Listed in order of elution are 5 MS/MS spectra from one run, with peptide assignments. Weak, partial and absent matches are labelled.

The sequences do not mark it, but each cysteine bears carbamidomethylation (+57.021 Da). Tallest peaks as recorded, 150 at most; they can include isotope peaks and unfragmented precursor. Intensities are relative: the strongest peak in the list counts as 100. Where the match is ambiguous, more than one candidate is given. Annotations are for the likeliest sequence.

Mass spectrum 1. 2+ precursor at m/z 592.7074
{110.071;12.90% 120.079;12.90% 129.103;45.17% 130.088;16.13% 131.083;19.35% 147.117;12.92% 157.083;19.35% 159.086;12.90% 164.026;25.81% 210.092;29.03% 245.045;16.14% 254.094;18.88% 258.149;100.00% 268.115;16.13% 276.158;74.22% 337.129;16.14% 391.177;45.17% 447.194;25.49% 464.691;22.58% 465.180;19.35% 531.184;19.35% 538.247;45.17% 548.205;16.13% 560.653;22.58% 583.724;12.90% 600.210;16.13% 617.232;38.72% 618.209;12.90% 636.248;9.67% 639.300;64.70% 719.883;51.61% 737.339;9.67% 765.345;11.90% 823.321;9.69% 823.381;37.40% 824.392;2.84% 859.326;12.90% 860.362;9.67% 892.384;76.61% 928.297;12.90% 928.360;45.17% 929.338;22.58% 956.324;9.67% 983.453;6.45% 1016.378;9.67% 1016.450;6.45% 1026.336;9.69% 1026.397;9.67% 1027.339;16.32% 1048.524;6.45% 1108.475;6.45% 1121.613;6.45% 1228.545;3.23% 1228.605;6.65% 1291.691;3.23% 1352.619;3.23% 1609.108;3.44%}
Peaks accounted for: y2+ +EK = 276.158; b2+ +KE = 258.149; y1-H2O+ = 129.103; y1-NH3+ = 130.088
Top candidate: KET[+79.9663]ESSS[+79.9663]EK (prob. 20%) or KET[+79.9663]ES[+79.9663]SSEK (prob. 20%) or KETES[+79.9663]SS[+79.9663]EK (prob. 15%) or KET[+79.9663]ESS[+79.9663]SEK (prob. 10%)

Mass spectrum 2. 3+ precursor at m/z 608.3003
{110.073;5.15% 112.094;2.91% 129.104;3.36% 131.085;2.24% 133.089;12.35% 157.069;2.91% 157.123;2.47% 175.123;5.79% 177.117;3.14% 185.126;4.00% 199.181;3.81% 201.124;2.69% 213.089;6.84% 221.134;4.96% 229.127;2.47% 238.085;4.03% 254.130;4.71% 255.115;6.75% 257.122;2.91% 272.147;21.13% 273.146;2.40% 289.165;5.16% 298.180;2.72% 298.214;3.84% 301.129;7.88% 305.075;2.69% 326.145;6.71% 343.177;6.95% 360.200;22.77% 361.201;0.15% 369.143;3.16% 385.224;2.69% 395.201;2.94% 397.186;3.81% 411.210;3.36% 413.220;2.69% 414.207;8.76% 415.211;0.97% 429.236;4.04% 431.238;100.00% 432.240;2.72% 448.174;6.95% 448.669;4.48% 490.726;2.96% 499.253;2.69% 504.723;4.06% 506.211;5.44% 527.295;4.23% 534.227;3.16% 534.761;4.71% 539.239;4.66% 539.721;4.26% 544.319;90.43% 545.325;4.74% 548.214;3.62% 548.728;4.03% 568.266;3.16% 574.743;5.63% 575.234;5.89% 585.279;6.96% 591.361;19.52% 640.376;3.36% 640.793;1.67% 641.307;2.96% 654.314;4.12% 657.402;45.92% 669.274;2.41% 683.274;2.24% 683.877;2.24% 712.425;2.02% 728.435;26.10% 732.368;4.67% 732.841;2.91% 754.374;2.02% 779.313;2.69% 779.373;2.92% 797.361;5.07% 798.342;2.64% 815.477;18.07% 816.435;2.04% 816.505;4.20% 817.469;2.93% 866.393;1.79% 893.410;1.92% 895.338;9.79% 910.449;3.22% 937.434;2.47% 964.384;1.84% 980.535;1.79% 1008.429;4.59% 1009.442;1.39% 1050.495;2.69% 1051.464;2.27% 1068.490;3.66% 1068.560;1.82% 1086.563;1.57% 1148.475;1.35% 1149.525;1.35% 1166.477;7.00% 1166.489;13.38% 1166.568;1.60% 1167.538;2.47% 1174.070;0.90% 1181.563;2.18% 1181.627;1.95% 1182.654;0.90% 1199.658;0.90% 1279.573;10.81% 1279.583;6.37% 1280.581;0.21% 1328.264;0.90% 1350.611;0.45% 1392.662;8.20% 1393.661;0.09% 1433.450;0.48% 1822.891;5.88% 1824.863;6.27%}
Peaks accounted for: y1+ +R = 175.123; y2+ +N = 289.165; y3+ +A = 360.200; y4+ +A = 431.238; y5+ +I = 544.319; y6+ +L = 657.402; y7+ +A = 728.435; y8+ +S = 815.477; y12++ = 654.314; b7+ = 895.338; b7++ = 448.174; b8+ +I = 1008.429; b8++ = 504.723; b10+ +SA = 1166.489; b11+ +L = 1279.573; b12+ +I = 1392.662; y3-NH3+ = 343.177; y4-NH3+ = 414.207; y5-NH3+ = 527.295; y6-NH3+ = 640.376; b3-H2O+ = 411.210; b5-H3PO4+ = 585.279; b7-H3PO4+ = 797.361; b8-H3PO4+ = 910.449; b9-NH3++ = 539.721; b10-H2O+ = 1148.475; b10-H3PO4++ = 534.761; b10-H2O++ = 574.743; b10-NH3++ = 575.234; precursor+ = 1822.891; int(IS) = 201.124; int(PD) = 213.089; int(ALI) = 298.214; int(YH) = 301.129; immonium H = 110.073; y3+ M+1 = 361.201; y4-NH3+ M+1 = 415.211; y4+ M+1 = 432.240; y5+ M+1 = 545.325; b11+ M+1 = 1280.581; b12+ M+1 = 1393.661
Top candidate: KYHSS[+79.9663]PDISALIAANR (prob. 70%) or KYHS[+79.9663]SPDISALIAANR (prob. 25%)

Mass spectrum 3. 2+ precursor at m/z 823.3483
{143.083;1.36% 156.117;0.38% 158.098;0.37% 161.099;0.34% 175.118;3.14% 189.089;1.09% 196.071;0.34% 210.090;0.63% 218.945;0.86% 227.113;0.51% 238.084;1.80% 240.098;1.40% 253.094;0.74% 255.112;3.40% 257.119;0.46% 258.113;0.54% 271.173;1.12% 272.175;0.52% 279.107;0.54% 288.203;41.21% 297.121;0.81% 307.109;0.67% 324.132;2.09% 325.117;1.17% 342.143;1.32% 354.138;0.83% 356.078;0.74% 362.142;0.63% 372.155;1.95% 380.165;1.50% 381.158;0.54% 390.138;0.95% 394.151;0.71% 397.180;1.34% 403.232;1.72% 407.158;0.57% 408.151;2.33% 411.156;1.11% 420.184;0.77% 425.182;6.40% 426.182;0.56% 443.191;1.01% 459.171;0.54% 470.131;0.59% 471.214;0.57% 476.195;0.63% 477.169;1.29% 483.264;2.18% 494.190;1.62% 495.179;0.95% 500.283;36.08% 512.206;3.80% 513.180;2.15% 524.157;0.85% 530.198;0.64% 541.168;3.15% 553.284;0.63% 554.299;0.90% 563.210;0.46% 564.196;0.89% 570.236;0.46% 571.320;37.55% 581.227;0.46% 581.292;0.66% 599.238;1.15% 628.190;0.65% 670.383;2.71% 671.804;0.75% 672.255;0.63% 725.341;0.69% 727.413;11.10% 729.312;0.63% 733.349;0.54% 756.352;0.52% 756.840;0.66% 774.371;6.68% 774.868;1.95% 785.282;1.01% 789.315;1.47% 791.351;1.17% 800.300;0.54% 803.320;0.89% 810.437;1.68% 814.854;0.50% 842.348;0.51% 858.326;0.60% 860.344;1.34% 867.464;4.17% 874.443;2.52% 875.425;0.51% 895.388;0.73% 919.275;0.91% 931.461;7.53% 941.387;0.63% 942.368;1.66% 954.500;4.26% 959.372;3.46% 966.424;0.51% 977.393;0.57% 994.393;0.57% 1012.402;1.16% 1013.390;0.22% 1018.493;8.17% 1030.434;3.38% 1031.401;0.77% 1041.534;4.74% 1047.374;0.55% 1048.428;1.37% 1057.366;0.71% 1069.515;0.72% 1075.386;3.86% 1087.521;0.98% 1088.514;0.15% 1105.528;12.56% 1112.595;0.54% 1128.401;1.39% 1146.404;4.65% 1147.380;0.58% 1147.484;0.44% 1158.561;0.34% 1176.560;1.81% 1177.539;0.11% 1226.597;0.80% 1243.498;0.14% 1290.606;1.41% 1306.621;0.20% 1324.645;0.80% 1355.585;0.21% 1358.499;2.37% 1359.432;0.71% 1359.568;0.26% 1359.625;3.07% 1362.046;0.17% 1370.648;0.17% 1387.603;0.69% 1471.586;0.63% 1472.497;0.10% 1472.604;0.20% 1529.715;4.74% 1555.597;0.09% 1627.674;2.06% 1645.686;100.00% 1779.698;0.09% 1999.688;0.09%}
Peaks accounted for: y1+ +R = 175.118; y2+ +I = 288.203; y3+ +D = 403.232; y4+ +P = 500.283; y5+ +A = 571.320; y6+ +V = 670.383; y7+ +G = 727.413; y8+ +M[+15.9949] = 874.443; y9+ +G = 931.461; y10+ +S = 1018.493; y11+ +S = 1105.528; y12+ +A = 1176.560; y13+ +N = 1290.606; y14++ +S[+79.9663] = 729.312; b2+ +TS = 189.089; b4+ +S[+79.9663]N = 470.131; b5+ +A = 541.168; b6+ +S = 628.190; b9+ +SGM[+15.9949] = 919.275; b11+ +GV = 1075.386; b12+ +A = 1146.404; b14+ +PD = 1358.499; b15+ +I = 1471.586; y2-NH3+ = 271.173; y4-NH3+ = 483.264; y5-NH3+ = 554.299; y9-CH4SO+ = 867.464; y10-CH4SO+ = 954.500; y11-CH4SO+ = 1041.534; y11-H2O+ = 1087.521; y12-H2O+ = 1158.561; y14-H3PO4+ = 1359.625; b4-H3PO4+ = 372.155; b5-H3PO4+ = 443.191; b11-H3PO4+ = 977.393; b11-H2O+ = 1057.366; b12-H3PO4+ = 1048.428; b12-H2O+ = 1128.401; a11+ = 1047.374; precursor-H3PO4++ = 774.371; precursor-CH4SO++ = 791.351; precursor+ = 1645.686; precursor-H3PO4++ M+1 = 774.868
Top candidate: TSS[+79.9663]NASSGM[+15.9949]GVAPDIR (prob. 85%) or T[+79.9663]SSNASSGM[+15.9949]GVAPDIR (prob. 5%) or TS[+79.9663]SNASSGM[+15.9949]GVAPDIR (prob. 5%)

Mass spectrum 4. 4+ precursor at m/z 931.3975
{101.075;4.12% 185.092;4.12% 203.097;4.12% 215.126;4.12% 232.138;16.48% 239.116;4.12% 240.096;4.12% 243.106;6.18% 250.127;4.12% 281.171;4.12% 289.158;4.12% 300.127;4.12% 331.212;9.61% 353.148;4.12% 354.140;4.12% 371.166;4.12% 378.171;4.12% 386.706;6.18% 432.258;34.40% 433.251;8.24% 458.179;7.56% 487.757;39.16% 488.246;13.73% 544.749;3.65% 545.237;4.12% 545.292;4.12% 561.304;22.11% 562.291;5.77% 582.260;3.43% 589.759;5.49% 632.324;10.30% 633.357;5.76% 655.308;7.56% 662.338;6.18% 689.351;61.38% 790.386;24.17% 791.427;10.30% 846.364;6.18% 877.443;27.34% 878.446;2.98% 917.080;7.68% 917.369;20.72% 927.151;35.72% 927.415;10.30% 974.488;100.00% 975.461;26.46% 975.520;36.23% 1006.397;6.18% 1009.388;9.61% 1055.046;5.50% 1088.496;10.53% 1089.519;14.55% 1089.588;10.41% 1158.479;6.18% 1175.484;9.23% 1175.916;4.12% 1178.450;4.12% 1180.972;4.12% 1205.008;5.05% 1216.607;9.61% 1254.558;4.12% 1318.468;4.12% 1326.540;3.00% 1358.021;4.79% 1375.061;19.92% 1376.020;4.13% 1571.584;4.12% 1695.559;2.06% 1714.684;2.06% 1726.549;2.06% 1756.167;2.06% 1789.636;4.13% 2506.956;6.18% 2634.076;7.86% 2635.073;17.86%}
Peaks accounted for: y2+ +GR = 232.138; y3+ +V = 331.212; y4+ +T = 432.258; y5+ +E = 561.304; y6+ +A = 632.324; y7+ +G = 689.351; y9+ +ST = 877.443; y10+ +P = 974.488; y10++ = 487.757; y12+ +QN = 1216.607; b9+ = 1009.388; b14+ = 1571.584; b24+ = 2506.956; b25+ +Q = 2635.073; b26++ +N = 1375.061; y8-H2O++ = 386.706; b2-H2O+ = 185.092; b11-H3PO4+ = 1175.484; b23-H2O++ = 1180.972; b24-H3PO4++ = 1205.008; precursor-NH3++++ = 927.151; y9+ M+1 = 878.446
Top candidate: TTDAS[+79.9663]PAREPS[+79.9663]PSNPAHAGASSEQQNPSTGAETVGR (prob. 30%) or T[+79.9663]TDASPAREPS[+79.9663]PSNPAHAGASSEQQNPSTGAETVGR (prob. 20%) or TT[+79.9663]DASPAREPS[+79.9663]PSNPAHAGASSEQQNPSTGAETVGR (prob. 15%) or T[+79.9663]TDAS[+79.9663]PAREPSPSNPAHAGASSEQQNPSTGAETVGR (prob. 10%)

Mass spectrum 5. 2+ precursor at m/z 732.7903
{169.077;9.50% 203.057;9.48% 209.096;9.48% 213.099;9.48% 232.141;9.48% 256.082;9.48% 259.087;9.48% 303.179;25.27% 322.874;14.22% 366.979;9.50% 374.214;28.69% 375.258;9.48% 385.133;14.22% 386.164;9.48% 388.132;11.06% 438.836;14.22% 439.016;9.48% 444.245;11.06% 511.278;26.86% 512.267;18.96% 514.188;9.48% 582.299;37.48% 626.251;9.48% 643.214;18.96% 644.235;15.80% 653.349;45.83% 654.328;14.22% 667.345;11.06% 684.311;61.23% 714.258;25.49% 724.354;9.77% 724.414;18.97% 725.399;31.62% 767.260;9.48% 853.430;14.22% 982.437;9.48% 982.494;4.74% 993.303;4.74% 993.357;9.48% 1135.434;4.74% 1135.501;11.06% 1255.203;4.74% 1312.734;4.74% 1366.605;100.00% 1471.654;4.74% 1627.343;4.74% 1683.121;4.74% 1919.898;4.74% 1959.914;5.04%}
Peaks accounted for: y2+ +GR = 232.141; y3+ +A = 303.179; y4+ +A = 374.214; y5+ +H = 511.278; y7+ +AA = 653.349; y9+ +EA = 853.430; b4-H3PO4+ = 385.133; b6-H3PO4+ = 643.214; b7-H3PO4+ = 714.258
Top candidate: [+42.0106]-S[+79.9663]GSEEEAAAHAAGR (prob. 75%) or [+42.0106]-SGS[+79.9663]EEEAAAHAAGR (prob. 25%)

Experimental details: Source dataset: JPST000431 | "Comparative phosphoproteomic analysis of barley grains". The study asks how abscisic acid signalling through protein phosphorylation changes during after-ripening, when barley seed dormancy is lost. Phosphoproteomes of embryos from barley grains were compared. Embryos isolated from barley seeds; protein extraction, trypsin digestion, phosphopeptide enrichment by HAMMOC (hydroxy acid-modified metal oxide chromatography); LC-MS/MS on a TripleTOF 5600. Cleavage enzyme: trypsin. These spectra were measured on TripleTOF 5600.